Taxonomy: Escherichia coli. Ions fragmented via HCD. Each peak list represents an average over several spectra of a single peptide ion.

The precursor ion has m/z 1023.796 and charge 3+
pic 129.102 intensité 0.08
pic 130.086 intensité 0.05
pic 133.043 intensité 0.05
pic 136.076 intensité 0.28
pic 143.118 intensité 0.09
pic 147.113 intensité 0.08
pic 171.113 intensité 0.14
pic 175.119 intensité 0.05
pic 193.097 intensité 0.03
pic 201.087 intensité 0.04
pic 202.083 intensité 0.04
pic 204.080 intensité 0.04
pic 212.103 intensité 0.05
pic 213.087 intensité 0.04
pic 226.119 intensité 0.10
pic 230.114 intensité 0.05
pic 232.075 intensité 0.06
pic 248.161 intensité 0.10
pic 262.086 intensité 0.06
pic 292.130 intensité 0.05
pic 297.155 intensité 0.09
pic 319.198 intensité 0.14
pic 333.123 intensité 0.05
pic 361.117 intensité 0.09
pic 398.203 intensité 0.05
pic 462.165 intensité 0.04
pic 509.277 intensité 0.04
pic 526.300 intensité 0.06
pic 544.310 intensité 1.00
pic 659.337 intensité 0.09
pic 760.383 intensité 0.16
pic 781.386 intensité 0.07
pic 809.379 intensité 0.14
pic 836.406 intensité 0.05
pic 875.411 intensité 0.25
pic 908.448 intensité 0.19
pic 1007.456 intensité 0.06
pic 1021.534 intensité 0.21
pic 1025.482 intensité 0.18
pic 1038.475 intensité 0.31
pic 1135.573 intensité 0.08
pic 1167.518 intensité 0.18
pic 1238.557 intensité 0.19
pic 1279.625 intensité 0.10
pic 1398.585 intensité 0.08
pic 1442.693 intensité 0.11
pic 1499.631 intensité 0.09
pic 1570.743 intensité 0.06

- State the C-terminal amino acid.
  Lysine (K).

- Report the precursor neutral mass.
  Result 3068.366 Da; calc: (m/z − 1.00728) × 3.

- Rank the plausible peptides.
  * VALDDTGHVINSGYQTC(cam)AEYDTDPQATK [99%]

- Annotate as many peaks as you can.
  129.10 [y(1)-H2O+]; 130.09 [y(1)-NH3+]; 133.04 [immonium C(cam)]; 136.08 [immonium Y]; 143.12 [a(2)+]; 147.11 [y(1)+]; 171.11 [b(2)+]; 201.09 [int(AE)]; 202.08 [int(NS)]; 204.08 [int(C(cam)A-CO)]; 212.10 [int(QT-H2O)]; 213.09 [int(DP)]; 226.12 [int(PQ)]; 230.11 [int(QT)]; 232.08 [int(C(cam)A)]; 248.16 [y(2)+]; 262.09 [int(TC(cam))]; 292.13 [int(YQ)]; 297.16 [int(PQA)]; 319.20 [y(3)+]; 333.12 [int(TC(cam)A)]; 361.12 [int(C(cam)AE)]; 398.20 [int(PQAT)]; 462.17 [int(TC(cam)AE)]; 526.30 [y(5)-H2O+]; 544.31 [y(5)+]; 659.34 [y(6)+]; 760.38 [y(7)+]; 781.39 [a(8)+]; 809.38 [b(8)+]; 836.41 [b(16)++]; 875.41 [y(8)+]; 908.45 [b(9)+]; 1007.46 [b(19)-H2O++]; 1021.53 [b(10)+]; 1038.48 [y(9)+]; 1135.57 [b(11)+]; 1167.52 [y(10)+]; 1238.56 [y(11)+]; 1279.63 [b(13)+]; 1398.59 [y(12)+]; 1442.69 [b(14)+]; 1499.63 [y(13)+]; 1570.74 [b(15)+]

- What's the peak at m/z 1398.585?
  m/z 1398.585 corresponds to y(12)+, i.e. the last 12 residues (CAEYDTDPQATK), charge 1+.

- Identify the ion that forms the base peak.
  Ion y(5)+ is the peak at m/z 544.310: the last 5 residues (PQATK), charge 1+.